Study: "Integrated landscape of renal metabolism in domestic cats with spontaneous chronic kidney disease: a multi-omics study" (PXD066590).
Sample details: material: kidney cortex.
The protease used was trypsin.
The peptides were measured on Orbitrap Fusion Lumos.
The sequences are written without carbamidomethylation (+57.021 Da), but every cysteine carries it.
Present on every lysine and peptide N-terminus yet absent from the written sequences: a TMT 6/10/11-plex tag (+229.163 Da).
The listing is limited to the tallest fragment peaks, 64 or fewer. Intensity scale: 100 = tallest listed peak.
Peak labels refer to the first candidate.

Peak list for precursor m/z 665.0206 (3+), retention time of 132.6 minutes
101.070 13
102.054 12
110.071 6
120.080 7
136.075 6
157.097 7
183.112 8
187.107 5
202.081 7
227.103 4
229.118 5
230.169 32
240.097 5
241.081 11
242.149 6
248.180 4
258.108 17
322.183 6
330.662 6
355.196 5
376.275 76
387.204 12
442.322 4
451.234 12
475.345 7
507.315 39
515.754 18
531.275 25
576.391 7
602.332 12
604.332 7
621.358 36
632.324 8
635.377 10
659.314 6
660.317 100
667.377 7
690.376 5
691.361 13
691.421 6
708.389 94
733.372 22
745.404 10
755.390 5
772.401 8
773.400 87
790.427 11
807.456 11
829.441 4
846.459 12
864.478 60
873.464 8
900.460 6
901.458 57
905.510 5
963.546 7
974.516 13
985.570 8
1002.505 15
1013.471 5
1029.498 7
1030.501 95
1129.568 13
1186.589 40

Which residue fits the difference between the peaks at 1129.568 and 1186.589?
The spacing of 57.021 matches glycine (G), whose residue mass is 57.021.

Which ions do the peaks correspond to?
376.275 is y1 +K, 507.315 is y2 +M, 621.358 is y3 +N, 708.389 is y4 +S, 807.456 is y5 +V, 864.478 is y6 +G, 963.546 is y7 +V, 531.275 is b2 +WD, 660.317 is b3 +E, 773.400 is b4 +L, 901.458 is b5 +Q, 1030.501 is b6 +E, 1129.568 is b7 +V, 1186.589 is b8 +G, 604.332 is y3-NH3, 690.376 is y4-H2O, 691.361 is y4-NH3, 790.427 is y5-NH3, 755.390 is b4-H2O, 1013.471 is b6-NH3, 632.324 is a3, 745.404 is a4, 873.464 is a5, 1002.505 is a6, 157.097 is internal VG, 187.107 is internal VS, 202.081 is internal SN, 229.118 is internal EV, 240.097 is internal QE-H2O, 242.149 is internal LQ, 258.108 is internal QE, 101.070 is Imm-Q, 102.054 is Imm-E, 230.169 is intact tag

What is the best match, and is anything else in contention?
{"WDELQEVGVSNMK": 0.99}

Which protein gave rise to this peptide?
Podocalyxin (PODXL, A0ABI7WQR9), residues 452 to 464.

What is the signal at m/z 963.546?
The signal at m/z 963.546 is annotated y7: the last 7 residues (VGVSNMK), charge 1+.